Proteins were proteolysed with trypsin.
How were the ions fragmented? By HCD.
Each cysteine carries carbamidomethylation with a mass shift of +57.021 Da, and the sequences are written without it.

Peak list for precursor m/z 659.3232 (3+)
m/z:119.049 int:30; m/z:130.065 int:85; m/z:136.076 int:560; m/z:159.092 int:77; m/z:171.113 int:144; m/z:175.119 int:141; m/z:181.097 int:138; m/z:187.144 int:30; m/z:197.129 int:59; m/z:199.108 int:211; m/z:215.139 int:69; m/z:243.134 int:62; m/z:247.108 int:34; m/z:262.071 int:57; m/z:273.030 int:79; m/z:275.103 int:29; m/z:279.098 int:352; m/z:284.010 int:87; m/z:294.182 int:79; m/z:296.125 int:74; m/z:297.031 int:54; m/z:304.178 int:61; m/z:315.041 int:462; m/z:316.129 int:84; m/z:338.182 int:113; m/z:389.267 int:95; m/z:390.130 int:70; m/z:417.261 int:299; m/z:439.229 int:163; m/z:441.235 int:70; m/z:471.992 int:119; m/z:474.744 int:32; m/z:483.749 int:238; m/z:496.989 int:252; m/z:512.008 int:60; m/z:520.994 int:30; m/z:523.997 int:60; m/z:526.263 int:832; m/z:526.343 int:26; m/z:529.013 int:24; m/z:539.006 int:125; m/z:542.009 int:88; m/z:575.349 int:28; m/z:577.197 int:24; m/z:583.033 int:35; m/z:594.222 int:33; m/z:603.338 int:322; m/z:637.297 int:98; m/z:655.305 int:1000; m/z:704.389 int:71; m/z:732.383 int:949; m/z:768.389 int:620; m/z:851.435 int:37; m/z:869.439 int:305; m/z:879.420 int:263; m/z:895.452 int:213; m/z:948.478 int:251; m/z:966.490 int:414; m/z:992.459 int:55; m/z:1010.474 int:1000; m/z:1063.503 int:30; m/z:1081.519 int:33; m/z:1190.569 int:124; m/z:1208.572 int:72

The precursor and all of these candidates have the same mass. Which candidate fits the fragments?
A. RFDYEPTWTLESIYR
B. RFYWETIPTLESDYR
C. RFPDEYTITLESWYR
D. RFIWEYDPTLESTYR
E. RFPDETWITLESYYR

Option D.

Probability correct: 0.99
Ion assignments:
1010.474,b7
655.305,y5
732.383,b5
526.263,y4
768.389,y6
136.076,imm(Y)
966.490,y8
279.098,internal-YD
603.338,b4
869.439,y7
417.261,b3
948.478,y8-H2O
483.749,y8++
895.452,b6
199.108,internal-PT
439.229,y3
171.113,internal-PT-CO
175.119,y1
181.097,internal-PT-H2O
1190.569,b9-H2O
338.182,y2
637.297,y5-H2O
389.267,a3
316.129,internal-WE
159.092,imm(W)
1208.572,b9
704.389,a5
441.235,internal-PTLE
215.139,internal-TL
243.134,internal-LE
304.178,b2
197.129,internal-TL-H2O
992.459,b7-H2O
851.435,y7-H2O
1081.519,y9
594.222,internal-WEYD
474.744,y8-H2O++
1063.503,y9-H2O
187.144,internal-TL-CO
575.349,a4